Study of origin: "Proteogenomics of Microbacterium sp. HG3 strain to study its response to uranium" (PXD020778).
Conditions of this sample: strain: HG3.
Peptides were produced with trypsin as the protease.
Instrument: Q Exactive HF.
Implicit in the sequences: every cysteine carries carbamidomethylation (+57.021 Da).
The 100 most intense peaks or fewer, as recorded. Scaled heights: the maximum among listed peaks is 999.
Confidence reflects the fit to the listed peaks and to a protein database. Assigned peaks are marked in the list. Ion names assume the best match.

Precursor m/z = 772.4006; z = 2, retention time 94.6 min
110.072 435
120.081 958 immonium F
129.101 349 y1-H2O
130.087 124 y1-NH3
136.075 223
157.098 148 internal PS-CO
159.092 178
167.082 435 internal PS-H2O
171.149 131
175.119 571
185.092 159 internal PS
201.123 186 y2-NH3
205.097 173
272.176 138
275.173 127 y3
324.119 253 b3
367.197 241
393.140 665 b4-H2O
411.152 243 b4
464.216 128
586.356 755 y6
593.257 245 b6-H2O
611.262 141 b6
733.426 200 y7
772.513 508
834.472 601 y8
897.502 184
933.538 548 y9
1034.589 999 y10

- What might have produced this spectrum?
  (-17.03)-QDPSVTVTFPLTGAK (99%)

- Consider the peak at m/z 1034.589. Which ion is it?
  You are looking at y10 at m/z 1034.589, which corresponds to the last 10 residues (TVTFPLTGAK), charge 1+.

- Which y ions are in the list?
  y3, y6, y7, y8, y9 and y10.

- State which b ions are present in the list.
  b3, b4 and b6.